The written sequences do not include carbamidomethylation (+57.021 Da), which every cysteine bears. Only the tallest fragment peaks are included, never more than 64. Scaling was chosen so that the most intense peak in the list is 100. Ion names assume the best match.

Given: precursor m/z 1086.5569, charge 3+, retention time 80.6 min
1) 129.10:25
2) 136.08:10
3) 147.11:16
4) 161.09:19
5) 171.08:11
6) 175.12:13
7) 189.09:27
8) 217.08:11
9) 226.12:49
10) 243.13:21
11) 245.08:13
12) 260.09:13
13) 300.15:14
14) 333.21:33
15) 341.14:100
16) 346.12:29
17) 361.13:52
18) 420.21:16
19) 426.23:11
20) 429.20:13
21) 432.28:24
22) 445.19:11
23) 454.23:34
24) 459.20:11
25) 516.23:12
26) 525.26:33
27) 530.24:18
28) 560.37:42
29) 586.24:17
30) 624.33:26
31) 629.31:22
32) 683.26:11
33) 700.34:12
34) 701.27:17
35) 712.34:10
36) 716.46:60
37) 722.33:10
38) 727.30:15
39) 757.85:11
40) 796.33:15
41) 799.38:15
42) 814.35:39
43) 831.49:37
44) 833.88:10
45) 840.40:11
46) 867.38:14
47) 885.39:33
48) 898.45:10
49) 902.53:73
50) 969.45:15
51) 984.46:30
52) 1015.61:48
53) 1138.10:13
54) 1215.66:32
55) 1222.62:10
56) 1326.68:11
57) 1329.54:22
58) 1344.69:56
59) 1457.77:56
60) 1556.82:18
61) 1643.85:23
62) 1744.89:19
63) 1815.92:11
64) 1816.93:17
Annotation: 147.11 y(1) +K, 333.21 y(3) +SV, 432.28 y(4) +V, 560.37 y(5) +K, 716.46 y(7) +GV, 831.49 y(8) +D, 902.53 y(9) +A, 1015.61 y(10) +I, 189.09 b(2) +TS, 361.13 b(4) +GD, 586.24 b(6) +PQ, 701.27 b(7) +D, 814.35 b(8) +L, 885.39 b(9) +A, 984.46 b(10) +V, 129.10 y(1)-H2O, 171.08 b(2)-H2O, 683.26 b(7)-H2O, 867.38 b(9)-H2O, 161.09 a(2), 217.08 int. TD, 226.12 int. PQ, 243.13 int. EL, 245.08 int. DE, 260.09 int. SGD, 300.15 int. DLA, 341.14 int. DPQ, 346.12 int. TDE, 429.20 int. DELA, 445.19 int. VTDE, 454.23 int. PQDL, 459.20 int. TDEL, 525.26 int. PQDLA, 624.33 int. PQDLAV
Leading candidate: TSGDPQDLAVTDELATSVLEEAIADGVKVSVK 0.90
Modifications: none
Elemental formula: C139H233N35O54
Calculated monoisotopic mass: 3256.6562 Da
Error: -2.3 ppm
Cleavages seen: 15 of 31
Observed mass: 3256.649 Da
Order taken from the database: T1-S2, G3-D4, P5-Q6, T11-A22, G26-V27, S30-V31

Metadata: Sample source (organism): Homo sapiens. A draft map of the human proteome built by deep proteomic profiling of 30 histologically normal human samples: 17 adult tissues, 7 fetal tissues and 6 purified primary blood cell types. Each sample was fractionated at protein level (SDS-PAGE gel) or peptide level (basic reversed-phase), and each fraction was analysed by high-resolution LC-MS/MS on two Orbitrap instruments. These are HCD spectra.